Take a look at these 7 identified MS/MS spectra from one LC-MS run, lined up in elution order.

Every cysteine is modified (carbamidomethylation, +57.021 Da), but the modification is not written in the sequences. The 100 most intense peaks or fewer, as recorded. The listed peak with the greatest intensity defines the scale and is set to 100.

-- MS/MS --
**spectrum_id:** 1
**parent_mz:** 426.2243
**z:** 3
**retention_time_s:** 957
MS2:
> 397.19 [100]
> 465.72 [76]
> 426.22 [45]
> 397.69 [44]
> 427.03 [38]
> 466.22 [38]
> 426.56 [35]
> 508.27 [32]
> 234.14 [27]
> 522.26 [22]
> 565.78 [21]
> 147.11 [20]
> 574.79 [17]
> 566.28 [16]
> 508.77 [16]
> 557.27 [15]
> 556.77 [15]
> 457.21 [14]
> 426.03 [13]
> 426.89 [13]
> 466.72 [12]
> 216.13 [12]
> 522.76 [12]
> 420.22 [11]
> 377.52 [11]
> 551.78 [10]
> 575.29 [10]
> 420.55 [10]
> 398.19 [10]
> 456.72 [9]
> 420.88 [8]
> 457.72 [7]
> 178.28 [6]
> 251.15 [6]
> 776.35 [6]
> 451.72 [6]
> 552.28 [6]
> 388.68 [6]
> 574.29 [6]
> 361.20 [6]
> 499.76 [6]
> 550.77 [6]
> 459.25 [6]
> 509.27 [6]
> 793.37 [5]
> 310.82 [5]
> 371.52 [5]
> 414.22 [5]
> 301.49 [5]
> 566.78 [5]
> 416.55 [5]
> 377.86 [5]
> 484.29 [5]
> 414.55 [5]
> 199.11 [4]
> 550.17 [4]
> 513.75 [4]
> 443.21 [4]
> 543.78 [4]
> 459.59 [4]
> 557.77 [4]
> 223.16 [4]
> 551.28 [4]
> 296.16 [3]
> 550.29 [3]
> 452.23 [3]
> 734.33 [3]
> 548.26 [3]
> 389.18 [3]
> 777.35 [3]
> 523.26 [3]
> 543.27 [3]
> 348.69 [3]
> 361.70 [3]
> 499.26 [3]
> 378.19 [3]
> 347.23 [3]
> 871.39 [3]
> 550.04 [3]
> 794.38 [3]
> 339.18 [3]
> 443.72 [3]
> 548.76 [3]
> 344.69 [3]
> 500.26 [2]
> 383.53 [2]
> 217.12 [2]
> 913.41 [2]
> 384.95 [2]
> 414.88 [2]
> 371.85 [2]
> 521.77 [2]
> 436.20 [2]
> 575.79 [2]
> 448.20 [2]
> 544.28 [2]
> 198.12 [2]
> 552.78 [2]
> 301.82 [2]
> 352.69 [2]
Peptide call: RFMRSDHLSK
Reliability: very strong
Next best: none
Annotation:
mz,ion
147.11,y1
216.13,y2-H2O
217.12,y2-NH3
223.16,int HL-CO
234.14,y2
251.15,int HL
296.16,b4++
347.23,y3
388.68,b6-NH3++
389.18,b6-NH3++ isotope
397.19,b6++
397.69,b6++ isotope
398.19,b6++ 2nd isotope
420.22,precursor-H2O+++
420.55,precursor-H2O+++ isotope
420.88,precursor-H2O+++ 2nd isotope
426.22,precursor+++
426.56,precursor+++ isotope
426.89,precursor+++ 2nd isotope
456.72,b7-H2O++
457.21,b7-NH3++
457.72,b7-NH3++ isotope
465.72,b7++
466.22,b7++ isotope
466.72,b7++ 2nd isotope
484.29,y4
513.75,b8-NH3++
522.26,b8++
522.76,b8++ isotope
523.26,b8++ 2nd isotope
551.78,y9-H2O++
552.28,y9-H2O++ isotope
552.78,y9-H2O++ 2nd isotope
556.77,b9-H2O++
557.27,b9-H2O++ isotope
557.77,b9-H2O++ 2nd isotope
565.78,b9++
566.28,b9++ isotope
566.78,b9++ 2nd isotope
574.29,b4-NH3
776.35,b6-NH3
777.35,b6-NH3 isotope
793.37,b6
794.38,b6 isotope
913.41,b7-NH3

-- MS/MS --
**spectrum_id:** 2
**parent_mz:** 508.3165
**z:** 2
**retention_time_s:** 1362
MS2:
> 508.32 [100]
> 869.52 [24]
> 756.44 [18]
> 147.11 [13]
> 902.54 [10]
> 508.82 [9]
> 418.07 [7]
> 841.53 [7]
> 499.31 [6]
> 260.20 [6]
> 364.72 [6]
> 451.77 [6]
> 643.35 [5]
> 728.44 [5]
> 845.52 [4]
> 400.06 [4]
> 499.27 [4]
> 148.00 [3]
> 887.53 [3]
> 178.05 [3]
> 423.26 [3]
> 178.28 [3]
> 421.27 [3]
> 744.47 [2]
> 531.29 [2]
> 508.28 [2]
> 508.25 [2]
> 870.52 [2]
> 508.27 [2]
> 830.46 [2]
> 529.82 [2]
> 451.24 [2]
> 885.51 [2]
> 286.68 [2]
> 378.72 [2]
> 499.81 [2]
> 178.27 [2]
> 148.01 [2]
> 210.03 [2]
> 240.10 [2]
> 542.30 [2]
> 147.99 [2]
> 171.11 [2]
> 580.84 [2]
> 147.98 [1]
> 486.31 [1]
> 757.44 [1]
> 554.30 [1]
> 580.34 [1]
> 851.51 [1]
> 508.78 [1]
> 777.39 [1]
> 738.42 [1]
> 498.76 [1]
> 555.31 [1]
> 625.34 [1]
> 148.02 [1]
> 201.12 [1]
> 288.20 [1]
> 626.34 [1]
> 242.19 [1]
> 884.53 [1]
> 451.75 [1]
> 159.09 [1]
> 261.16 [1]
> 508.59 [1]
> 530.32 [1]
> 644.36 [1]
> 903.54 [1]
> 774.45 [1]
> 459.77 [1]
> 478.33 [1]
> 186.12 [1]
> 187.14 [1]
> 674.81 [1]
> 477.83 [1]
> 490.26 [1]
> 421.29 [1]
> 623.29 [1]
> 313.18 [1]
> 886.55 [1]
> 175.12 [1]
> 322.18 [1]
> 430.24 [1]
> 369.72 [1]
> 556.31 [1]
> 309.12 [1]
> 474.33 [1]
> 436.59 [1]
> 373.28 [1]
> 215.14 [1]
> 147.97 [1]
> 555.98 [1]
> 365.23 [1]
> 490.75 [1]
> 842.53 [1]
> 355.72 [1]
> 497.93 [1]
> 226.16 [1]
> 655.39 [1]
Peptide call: LGTNRTLLK
Reliability: very strong
Next best: none
Annotation:
mz,ion
147.11,y1
171.11,b2
187.14,int TL-CO
215.14,int TL
242.19,y2-H2O
260.20,y2
313.18,b6-H2O++
322.18,b6++
369.72,b7-H2O++
373.28,y3
378.72,b7++
423.26,y7++
451.77,y8++
474.33,y4
499.31,precursor-H2O++
508.32,precursor++
508.82,precursor++ isotope
542.30,b5
625.34,b6-H2O
643.35,b6
728.44,a7
738.42,b7-H2O
744.47,y6
756.44,b7
757.44,b7 isotope
841.53,a8
842.53,a8 isotope
845.52,y7
851.51,b8-H2O
869.52,b8
870.52,b8 isotope
884.53,y8-H2O
885.51,y8-NH3
902.54,y8
903.54,y8 isotope

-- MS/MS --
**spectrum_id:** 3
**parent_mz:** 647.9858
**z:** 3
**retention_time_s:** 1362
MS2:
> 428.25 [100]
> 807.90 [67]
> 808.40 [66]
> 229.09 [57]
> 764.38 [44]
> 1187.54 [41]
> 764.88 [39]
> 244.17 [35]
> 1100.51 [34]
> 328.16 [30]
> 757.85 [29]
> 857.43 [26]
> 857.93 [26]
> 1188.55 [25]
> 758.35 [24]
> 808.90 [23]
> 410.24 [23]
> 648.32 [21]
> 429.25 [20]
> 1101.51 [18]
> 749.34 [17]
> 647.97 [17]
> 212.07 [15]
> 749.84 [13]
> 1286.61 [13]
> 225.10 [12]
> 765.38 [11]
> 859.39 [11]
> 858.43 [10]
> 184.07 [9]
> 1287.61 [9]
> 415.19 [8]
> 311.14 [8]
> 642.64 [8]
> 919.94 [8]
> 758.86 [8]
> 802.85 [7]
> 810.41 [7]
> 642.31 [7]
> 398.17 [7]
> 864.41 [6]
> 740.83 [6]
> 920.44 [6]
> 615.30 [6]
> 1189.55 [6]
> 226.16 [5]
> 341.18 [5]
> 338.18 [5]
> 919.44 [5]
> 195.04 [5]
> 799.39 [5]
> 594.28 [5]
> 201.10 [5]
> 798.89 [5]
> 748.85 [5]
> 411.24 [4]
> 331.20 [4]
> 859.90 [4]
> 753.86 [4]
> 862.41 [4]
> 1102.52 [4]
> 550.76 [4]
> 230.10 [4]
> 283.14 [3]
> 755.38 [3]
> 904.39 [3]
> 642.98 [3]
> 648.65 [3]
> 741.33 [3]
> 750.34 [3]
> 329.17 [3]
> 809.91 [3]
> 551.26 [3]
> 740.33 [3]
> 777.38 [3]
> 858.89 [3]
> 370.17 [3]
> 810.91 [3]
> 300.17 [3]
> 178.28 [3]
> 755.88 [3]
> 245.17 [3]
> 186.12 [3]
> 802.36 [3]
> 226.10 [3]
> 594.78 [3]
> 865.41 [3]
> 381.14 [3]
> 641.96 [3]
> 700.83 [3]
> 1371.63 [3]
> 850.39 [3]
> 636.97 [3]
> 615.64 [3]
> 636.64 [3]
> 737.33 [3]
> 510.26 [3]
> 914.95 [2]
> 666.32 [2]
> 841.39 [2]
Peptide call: NNVSPVSRSHSFSDPSPK
Reliability: very strong
Next best: none
Annotation:
mz,ion
201.10,a2
212.07,b2-NH3
225.10,int SH
226.10,int SH isotope
226.16,y2-H2O
229.09,b2
230.10,b2 isotope
244.17,y2
245.17,y2 isotope
300.17,a3
311.14,b3-NH3
328.16,b3
329.17,b3 isotope
331.20,y3
398.17,b4-NH3
410.24,y4-H2O
411.24,y4-H2O isotope
415.19,b4
428.25,y4
429.25,y4 isotope
642.31,precursor-NH3+++
642.64,precursor-NH3+++ isotope
642.98,precursor-NH3+++ 2nd isotope
666.32,y12++
748.85,b14-H2O++
749.34,b14-NH3++
749.84,b14-NH3++ isotope
750.34,b14-NH3++ 2nd isotope
755.38,y14-H2O++
755.88,y14-H2O++ isotope
757.85,b14++
758.35,b14++ isotope
758.86,b14++ 2nd isotope
764.38,y14++
764.88,y14++ isotope
765.38,y14++ 2nd isotope
777.38,y7
798.89,y15-H2O++
799.39,y15-H2O++ isotope
807.90,y15++
808.40,y15++ isotope
808.90,y15++ 2nd isotope
841.39,b16-NH3++
857.43,y16++
857.93,y16++ isotope
858.43,y16++ 2nd isotope
864.41,y8
865.41,y8 isotope

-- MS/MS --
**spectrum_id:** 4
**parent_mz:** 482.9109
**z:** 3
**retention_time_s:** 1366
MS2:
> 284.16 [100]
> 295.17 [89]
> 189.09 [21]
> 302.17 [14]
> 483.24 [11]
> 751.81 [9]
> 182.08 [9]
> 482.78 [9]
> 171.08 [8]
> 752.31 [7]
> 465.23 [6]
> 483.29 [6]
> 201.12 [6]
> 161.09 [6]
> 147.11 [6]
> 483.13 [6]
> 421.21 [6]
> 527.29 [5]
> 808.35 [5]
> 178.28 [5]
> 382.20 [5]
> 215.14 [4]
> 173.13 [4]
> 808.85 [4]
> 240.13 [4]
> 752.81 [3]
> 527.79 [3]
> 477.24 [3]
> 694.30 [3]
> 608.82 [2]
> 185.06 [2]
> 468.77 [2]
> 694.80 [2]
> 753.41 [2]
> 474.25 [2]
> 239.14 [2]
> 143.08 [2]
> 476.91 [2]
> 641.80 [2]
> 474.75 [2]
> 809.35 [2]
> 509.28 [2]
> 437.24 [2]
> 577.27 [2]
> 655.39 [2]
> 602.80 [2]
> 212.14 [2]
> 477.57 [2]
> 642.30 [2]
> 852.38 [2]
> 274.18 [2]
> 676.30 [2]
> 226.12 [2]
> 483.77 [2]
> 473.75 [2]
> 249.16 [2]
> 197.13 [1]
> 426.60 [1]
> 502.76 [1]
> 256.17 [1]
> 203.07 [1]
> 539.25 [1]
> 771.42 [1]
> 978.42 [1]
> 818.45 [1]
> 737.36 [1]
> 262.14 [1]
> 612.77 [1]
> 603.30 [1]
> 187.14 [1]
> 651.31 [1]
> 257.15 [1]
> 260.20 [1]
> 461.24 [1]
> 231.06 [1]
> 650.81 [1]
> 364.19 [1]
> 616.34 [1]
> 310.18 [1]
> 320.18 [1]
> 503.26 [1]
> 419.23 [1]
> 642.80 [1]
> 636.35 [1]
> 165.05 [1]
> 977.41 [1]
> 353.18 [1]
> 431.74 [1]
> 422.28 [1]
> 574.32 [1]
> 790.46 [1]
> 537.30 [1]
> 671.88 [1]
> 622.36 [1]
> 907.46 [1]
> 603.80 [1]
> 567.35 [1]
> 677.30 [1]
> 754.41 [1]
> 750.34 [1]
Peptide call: EIQRIMHNYDK
Reliability: strong
Next best: none
Annotation:
mz,ion
147.11,y1
215.14,a2
262.14,y2
353.18,b3-H2O
476.91,precursor-H2O+++
477.24,precursor-H2O+++ isotope
477.57,precursor-H2O+++ 2nd isotope
502.76,b8-H2O++
503.26,b8-H2O++ isotope
509.28,b4-H2O
527.29,b4
539.25,y4
602.80,y9++
603.30,y9++ isotope
603.80,y9++ 2nd isotope
622.36,b5-H2O
641.80,b10-H2O++
642.30,b10-H2O++ isotope
642.80,b10-H2O++ 2nd isotope
650.81,b10++
651.31,b10++ isotope
676.30,y5
677.30,y5 isotope
753.41,b6-H2O
754.41,b6-H2O isotope
771.42,b6

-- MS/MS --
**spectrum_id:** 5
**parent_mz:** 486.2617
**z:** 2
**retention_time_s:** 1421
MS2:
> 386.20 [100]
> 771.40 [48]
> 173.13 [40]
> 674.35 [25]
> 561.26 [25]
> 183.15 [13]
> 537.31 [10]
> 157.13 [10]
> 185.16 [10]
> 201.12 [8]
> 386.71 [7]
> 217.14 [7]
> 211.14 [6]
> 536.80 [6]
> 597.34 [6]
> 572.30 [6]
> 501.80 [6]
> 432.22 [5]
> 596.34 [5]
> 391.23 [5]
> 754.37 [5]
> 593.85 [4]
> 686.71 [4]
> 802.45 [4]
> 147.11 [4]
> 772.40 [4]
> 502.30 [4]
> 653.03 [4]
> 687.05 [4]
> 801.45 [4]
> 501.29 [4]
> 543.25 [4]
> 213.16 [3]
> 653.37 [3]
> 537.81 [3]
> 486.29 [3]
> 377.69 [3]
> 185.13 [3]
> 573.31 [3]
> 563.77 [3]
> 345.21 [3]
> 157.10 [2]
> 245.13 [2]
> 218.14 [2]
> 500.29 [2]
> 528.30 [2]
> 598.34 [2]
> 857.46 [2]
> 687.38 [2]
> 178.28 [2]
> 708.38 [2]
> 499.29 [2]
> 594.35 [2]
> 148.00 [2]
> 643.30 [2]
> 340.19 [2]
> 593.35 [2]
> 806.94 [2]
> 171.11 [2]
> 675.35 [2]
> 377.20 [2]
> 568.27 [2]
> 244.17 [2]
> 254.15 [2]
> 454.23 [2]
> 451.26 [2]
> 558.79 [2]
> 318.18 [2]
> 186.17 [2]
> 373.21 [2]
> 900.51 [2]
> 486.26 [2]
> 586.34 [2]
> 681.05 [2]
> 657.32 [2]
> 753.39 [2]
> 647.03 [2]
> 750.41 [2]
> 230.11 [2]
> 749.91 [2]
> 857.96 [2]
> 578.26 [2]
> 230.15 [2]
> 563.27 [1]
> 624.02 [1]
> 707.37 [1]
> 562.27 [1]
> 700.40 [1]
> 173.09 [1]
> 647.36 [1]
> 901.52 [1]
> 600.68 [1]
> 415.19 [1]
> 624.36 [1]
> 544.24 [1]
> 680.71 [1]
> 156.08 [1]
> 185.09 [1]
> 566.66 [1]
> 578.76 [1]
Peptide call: SLPLENNGK
Reliability: very strong
Next best: none
Annotation:
mz,ion
147.11,y1
173.13,a2
183.15,int LP-CO
201.12,b2
211.14,int LP
318.18,y3
340.19,int PLE
377.20,y7-H2O++
377.69,y7-NH3++
386.20,y7++
386.71,y7++ isotope
415.19,y4-NH3
432.22,y4
454.23,int PLEN
543.25,y5-H2O
544.24,y5-NH3
561.26,y5
562.27,y5 isotope
568.27,int PLENN
657.32,y6-NH3
674.35,y6
675.35,y6 isotope
753.39,y7-H2O
754.37,y7-NH3
771.40,y7
772.40,y7 isotope

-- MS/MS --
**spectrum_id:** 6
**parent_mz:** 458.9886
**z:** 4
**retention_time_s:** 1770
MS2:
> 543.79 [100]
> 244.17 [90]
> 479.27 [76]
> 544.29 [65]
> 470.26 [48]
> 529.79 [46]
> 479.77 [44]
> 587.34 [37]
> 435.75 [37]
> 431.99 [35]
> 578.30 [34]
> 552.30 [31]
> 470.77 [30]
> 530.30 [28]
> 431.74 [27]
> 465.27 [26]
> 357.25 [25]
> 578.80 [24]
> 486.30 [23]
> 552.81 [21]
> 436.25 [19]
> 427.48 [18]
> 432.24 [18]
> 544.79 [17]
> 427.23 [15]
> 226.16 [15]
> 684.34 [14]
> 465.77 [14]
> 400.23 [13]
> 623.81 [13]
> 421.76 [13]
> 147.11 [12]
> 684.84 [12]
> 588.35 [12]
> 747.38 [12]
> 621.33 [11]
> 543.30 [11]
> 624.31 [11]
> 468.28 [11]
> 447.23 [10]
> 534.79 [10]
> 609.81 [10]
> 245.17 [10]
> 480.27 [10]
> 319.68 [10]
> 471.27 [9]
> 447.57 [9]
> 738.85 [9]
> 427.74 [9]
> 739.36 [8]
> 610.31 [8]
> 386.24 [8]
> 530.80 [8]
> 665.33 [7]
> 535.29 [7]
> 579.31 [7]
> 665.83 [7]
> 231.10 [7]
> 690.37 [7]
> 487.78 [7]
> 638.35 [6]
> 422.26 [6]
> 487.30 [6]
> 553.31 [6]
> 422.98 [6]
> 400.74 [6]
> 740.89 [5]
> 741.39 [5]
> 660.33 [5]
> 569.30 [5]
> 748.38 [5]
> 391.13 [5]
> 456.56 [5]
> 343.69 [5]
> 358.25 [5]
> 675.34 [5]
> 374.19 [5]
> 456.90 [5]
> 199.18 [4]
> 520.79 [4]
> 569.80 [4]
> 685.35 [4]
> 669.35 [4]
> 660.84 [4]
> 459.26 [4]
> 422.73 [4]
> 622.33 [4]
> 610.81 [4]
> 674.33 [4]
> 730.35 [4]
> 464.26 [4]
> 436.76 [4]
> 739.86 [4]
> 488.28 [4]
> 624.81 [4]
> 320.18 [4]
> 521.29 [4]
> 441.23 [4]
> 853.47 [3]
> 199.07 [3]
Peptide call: ERRPFLASECTELPK
Reliability: very strong
Next best: none
Annotation:
mz,ion
147.11,y1
226.16,y2-H2O
231.10,int TE
244.17,y2
245.17,y2 isotope
343.69,b5++
357.25,y3
358.25,y3 isotope
374.19,y6++
391.13,int ECT
400.23,b6++
400.74,b6++ isotope
435.75,b7++
436.25,b7++ isotope
436.76,b7++ 2nd isotope
468.28,y4-H2O
470.26,b8-H2O++
470.77,b8-H2O++ isotope
471.27,b8-H2O++ 2nd isotope
479.27,b8++
479.77,b8++ isotope
480.27,b8++ 2nd isotope
486.30,y4
487.30,y4 isotope
534.79,b9-H2O++
535.29,b9-H2O++ isotope
543.79,b9++
544.29,b9++ isotope
544.79,b9++ 2nd isotope
587.34,y5
588.35,y5 isotope
623.81,b10++
624.31,b10++ isotope
624.81,b10++ 2nd isotope
665.33,b11-H2O++
665.83,b11-H2O++ isotope
669.35,b5-NH3
674.33,b11++
730.35,y6-NH3
738.85,b12++
739.36,b12++ isotope
739.86,b12++ 2nd isotope
747.38,y6
748.38,y6 isotope
853.47,b7-NH3

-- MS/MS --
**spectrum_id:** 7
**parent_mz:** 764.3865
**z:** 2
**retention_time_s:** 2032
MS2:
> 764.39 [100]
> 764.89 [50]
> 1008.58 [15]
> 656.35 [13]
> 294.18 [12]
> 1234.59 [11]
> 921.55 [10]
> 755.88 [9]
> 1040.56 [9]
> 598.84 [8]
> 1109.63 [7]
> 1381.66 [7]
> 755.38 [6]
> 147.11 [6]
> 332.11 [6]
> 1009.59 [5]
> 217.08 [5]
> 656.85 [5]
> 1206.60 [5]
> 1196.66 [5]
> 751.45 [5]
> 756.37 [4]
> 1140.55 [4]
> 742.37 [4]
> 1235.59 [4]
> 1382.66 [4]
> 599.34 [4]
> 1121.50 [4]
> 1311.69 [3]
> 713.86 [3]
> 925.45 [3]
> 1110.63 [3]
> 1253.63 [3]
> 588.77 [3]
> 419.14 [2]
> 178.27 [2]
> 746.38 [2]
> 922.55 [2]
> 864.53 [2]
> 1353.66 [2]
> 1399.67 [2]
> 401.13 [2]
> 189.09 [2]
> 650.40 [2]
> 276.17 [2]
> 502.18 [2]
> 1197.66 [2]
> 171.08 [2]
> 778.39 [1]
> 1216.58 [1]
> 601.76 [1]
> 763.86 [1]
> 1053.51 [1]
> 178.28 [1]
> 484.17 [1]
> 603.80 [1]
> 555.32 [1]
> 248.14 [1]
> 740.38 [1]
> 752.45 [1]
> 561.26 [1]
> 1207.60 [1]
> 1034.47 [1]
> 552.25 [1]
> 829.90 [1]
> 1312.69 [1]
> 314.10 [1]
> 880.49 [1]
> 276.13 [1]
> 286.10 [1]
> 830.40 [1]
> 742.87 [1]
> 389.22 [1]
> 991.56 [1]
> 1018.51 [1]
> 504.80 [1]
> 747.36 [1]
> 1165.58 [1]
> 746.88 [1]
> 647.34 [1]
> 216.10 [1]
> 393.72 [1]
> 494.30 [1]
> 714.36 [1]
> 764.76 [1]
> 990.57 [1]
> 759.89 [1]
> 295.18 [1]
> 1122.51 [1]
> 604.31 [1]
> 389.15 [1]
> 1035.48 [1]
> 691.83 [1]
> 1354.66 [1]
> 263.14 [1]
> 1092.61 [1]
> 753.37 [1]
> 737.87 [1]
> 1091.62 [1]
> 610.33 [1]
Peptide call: TDDSTSGLTRSIFK
Reliability: very strong
Next best: none
Annotation:
mz,ion
147.11,y1
189.09,a2
217.08,b2
276.17,y2-H2O
294.18,y2
295.18,y2 isotope
314.10,b3-H2O
332.11,b3
401.13,b4-H2O
419.14,b4
494.30,y4
502.18,b5-H2O
504.80,y9++
552.25,b11-H2O++
555.32,y10++
561.26,b11++
598.84,y11++
599.34,y11++ isotope
647.34,y12-H2O++
650.40,y5
656.35,y12++
656.85,y12++ isotope
713.86,y13++
714.36,y13++ isotope
751.45,y6
752.45,y6 isotope
755.38,precursor-H2O++
755.88,precursor-NH3++
764.39,precursor++
764.89,precursor++ isotope
864.53,y7
921.55,y8
922.55,y8 isotope
990.57,y9-H2O
991.56,y9-NH3
1008.58,y9
1009.59,y9 isotope
1034.47,b10
1035.48,b10 isotope
1091.62,y10-H2O
1092.61,y10-NH3
1109.63,y10
1110.63,y10 isotope
1121.50,b11
1122.51,b11 isotope
1196.66,y11
1197.66,y11 isotope
1206.60,a12
1207.60,a12 isotope
1216.58,b12-H2O
1234.59,b12
1235.59,b12 isotope
1311.69,y12
1312.69,y12 isotope
1353.66,a13
1354.66,a13 isotope
1381.66,b13
1382.66,b13 isotope

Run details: Species in the dataset: Homo sapiens and Mus musculus. Experimental condition: genotype: JMJD5 wild type. Protease for the digest: trypsin. The peptide ions were fragmented by HCD; the mass spectrometer was Orbitrap Fusion Lumos.